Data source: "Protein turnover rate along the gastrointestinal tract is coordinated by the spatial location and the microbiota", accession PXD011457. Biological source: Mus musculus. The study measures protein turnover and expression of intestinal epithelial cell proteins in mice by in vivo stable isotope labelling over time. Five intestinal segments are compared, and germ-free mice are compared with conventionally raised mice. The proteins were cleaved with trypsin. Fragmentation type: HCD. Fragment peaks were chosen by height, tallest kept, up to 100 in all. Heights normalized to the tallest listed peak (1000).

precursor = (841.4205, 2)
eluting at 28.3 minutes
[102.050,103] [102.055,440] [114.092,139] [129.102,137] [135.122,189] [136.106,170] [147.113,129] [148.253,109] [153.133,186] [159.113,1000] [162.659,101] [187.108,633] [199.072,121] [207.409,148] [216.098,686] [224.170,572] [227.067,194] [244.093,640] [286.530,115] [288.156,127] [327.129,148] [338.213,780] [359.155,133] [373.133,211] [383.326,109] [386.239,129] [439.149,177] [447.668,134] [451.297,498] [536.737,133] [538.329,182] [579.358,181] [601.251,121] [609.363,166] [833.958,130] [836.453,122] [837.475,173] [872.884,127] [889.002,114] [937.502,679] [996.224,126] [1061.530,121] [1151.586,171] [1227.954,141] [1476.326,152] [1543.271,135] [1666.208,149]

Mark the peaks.
y(1)+ (153.133); y(2)+ (224.170); y(4)+ (338.213); y(5)+ (451.297); y(6)+ (579.358); y(8)+ (836.453); y(9)+ (937.502); b(2)+ (187.108); b(3)+ (288.156); y(1)-H2O+ (135.122); y(1)-NH3+ (136.106); a(2)+ (159.113); internal TN (216.098); internal NE (244.093); internal TQE (359.155); imm E (102.055)

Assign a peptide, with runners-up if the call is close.
#1 SVTNEDVTQEQLGGAK[Label:13C(6)] 0.99

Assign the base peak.
The m/z 159.113 peak is a(2)+, meaning the first 2 residues (SV), charge 1+, minus CO.

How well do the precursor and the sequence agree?
Since the calculated m/z is 841.4204, the error works out to +0.2 ppm.

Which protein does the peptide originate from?
Propionyl-CoA carboxylase beta chain, mitochondrial (Pccb, Q99MN9), residues 235 to 250.